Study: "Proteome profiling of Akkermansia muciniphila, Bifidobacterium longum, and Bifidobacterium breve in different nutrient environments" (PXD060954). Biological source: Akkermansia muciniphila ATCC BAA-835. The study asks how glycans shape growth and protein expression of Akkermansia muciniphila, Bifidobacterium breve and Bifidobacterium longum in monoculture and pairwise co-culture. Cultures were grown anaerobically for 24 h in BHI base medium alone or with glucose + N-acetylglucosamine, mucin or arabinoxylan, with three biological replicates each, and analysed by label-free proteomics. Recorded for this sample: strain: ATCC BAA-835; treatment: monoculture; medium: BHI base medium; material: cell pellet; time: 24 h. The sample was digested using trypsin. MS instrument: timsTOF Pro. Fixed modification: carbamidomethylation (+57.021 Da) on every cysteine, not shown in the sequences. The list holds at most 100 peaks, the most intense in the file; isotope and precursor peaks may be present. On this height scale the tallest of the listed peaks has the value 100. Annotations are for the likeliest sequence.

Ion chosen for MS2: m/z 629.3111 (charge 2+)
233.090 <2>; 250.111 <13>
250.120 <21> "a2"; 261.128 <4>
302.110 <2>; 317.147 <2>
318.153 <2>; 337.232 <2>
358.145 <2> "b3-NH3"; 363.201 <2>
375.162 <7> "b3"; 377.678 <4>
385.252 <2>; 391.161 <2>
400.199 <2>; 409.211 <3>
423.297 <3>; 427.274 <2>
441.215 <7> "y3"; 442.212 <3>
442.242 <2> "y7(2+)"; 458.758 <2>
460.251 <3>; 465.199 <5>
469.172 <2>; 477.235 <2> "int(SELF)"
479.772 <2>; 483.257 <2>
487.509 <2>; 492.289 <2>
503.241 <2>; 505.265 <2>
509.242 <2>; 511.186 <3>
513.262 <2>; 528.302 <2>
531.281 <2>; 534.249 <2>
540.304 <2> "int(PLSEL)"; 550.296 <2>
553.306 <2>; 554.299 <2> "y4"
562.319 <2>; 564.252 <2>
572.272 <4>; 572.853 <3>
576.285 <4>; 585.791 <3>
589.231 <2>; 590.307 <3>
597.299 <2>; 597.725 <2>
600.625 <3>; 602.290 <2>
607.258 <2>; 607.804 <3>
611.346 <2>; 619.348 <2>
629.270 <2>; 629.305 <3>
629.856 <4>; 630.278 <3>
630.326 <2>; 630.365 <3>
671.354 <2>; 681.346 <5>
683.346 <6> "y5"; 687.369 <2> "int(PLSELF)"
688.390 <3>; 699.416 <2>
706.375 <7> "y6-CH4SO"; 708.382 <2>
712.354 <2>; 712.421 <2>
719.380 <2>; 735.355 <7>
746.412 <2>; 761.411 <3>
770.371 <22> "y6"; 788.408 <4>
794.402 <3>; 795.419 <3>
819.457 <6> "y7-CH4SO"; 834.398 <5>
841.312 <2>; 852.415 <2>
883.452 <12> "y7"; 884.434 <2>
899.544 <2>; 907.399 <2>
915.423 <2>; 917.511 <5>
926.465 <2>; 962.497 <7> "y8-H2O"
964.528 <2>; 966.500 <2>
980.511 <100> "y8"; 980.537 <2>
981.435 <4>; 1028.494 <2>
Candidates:
#1 NYPLSELFM(ox)K 99%
Mods: oxidation on M9
Mass error: -2.8 ppm
Backbone bonds with an ion: 6 of 9
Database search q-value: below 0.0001
Protein match: MotA/TolQ/ExbB proton channel (Amuc_1238, B2URH8)
Taxon: Akkermansia muciniphila
Order not shown by the fragments: N1-Y2, F8-K10